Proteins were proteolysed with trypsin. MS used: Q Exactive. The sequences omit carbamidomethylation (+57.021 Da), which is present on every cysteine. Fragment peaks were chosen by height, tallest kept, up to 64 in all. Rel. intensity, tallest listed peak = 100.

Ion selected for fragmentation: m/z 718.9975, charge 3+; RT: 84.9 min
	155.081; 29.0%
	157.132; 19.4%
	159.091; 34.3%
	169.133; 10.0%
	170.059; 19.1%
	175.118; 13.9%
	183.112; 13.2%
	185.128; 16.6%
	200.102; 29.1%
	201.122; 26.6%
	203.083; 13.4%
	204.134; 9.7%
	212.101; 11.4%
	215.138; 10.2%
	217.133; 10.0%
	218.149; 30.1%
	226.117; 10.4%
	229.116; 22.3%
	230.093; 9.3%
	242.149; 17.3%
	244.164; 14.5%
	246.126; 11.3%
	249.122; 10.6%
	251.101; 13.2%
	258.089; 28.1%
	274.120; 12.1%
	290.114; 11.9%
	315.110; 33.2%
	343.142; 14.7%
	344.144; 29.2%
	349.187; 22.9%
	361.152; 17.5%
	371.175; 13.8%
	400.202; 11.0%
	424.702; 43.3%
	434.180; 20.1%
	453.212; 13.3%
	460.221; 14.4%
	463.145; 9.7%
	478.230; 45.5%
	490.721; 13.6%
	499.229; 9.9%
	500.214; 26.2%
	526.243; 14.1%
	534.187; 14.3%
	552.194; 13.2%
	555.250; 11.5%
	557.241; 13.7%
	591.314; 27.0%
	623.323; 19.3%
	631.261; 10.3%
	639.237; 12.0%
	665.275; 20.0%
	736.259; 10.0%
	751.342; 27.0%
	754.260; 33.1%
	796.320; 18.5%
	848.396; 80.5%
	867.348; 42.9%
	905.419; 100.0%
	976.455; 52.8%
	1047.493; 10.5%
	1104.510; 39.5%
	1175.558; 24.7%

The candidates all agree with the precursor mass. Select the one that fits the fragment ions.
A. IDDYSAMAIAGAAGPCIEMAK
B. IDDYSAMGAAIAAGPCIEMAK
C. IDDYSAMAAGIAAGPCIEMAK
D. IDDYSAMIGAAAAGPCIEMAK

Option A. Number of matched b and y ions: 18 for A, 15 for B, 16 for C and 15 for D.

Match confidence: 0.99
Peak annotations: 155.081 is int GP; 157.132 is int AI-CO; 185.128 is int AI; 200.102 is int AGA; 201.122 is a2; 203.083 is int AM; 218.149 is y2; 226.117 is int AGP; 229.116 is b2; 230.093 is int PC-CO; 242.149 is int IAG; 246.126 is int CI-CO; 251.101 is int YS; 258.089 is int PC; 274.120 is int CI; 290.114 is int SAM; 315.110 is int GPC; 344.144 is b3; 349.187 is y3; 361.152 is int SAMA; 371.175 is int PCI; 424.702 is y7^2; 453.212 is y8^2; 460.221 is y4-H2O; 478.230 is y4; 500.214 is int PCIE; 591.314 is y5; 665.275 is b6; 751.342 is y6; 796.320 is b7; 848.396 is y7; 867.348 is b8; 905.419 is y8; 976.455 is y9; 1047.493 is y10; 1104.510 is y11; 1175.558 is y12